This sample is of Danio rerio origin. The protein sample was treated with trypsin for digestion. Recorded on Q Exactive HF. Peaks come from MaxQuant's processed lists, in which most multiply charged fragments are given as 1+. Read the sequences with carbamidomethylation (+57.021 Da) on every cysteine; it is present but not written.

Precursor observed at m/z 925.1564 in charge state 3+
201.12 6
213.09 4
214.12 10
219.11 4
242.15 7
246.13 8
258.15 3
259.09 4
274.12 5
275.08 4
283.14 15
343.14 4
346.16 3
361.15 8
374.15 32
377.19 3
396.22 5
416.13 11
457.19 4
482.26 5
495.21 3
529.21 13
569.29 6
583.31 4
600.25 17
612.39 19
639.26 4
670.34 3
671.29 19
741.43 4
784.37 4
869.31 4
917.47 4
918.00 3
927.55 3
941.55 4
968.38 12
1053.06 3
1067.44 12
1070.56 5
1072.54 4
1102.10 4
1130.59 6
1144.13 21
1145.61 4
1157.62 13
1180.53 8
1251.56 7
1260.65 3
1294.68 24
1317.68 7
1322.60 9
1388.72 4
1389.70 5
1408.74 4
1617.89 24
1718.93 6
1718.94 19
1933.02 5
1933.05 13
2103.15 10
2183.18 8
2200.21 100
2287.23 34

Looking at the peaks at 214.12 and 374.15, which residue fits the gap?
The spacing comes out at 160.03. That corresponds to cysteine (C) with carbamidomethylation, residue mass 160.03.

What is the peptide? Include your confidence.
{"VNCISPGIVDTPLIHSESLEPLVQR": "secure, 99%"}

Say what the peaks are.
201.12 -> int. IS | 214.12 -> b2 | 246.13 -> int. CI-28 | 274.12 -> int. CI | 275.08 -> int. NC | 343.14 -> int. CIS-18 | 346.16 -> a3 | 361.15 -> int. CIS | 374.15 -> b3 | 482.26 -> int. PGIVD | 583.31 -> int. PGIVDT | 612.39 -> y5 | 741.43 -> y6 | 941.55 -> y8 | 1072.54 -> b20-18^2 | 1144.13 -> y21^2 | 1157.62 -> y10 | 1294.68 -> y11 | 1617.89 -> y14 | 1718.94 -> y15 | 1933.05 -> y17 | 2103.15 -> y19 | 2183.18 -> y20-17 | 2200.21 -> y20 | 2287.23 -> y21

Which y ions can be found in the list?
y5, y6, y8, y10, y11, y14, y15, y17, y19, y20 and y21.

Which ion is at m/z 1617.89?
The annotation at m/z 1617.89 is y14, which stands for the last 14 residues (PLIHSESLEPLVQR), charge 1+.